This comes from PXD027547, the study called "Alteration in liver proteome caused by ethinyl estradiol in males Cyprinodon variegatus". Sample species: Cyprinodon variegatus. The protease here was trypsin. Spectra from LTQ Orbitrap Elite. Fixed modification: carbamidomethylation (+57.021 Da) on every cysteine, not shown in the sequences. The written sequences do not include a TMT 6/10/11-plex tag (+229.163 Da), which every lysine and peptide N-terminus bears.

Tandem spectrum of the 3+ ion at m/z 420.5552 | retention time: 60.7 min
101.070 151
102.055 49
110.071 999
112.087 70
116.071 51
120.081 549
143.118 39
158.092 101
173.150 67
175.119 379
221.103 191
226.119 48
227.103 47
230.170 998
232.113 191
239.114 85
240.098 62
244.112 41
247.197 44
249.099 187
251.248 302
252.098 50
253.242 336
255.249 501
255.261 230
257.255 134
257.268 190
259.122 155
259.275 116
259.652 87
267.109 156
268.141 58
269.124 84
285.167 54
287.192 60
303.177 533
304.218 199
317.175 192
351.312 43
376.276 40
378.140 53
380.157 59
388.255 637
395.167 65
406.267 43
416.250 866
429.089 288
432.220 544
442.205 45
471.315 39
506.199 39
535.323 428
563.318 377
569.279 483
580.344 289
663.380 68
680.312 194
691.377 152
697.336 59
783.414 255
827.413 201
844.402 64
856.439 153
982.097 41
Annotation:
y1+ +R	175.119
y2+ +Q	303.177
y3+ +E	432.220
y4+ +H	569.279
y5+ +Q	697.336
y6+ +F	844.402
b1+ +W	416.250
b2+ +F	563.318
b3+ +Q	691.377
y1-NH3+	158.092
y2-H2O+	285.167
y5-NH3+	680.312
a1+	388.255
a2+	535.323
a3+	663.380
HE-CO internal	239.114
HE-H2O internal	249.099
HE internal	267.109
QHE internal	395.167
Q immonium	101.070
E immonium	102.055
H immonium	110.071
R-NH3 immonium	112.087
F immonium	120.081
cleaved tag	230.170
Peptide call: WFQHEQR, 99%
Mods: only the fixed ones
Molecular formula: C55[13C]4H83N16[15N]O14
Calculated mass: 1258.6410 Da
Backbone bonds with an ion: 6 of 6
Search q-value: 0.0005
Protein match: Glutathione S-transferase rho (A0A3Q2E7S7)
Organism: Cyprinodon variegatus
Residues whose order the peaks leave open: none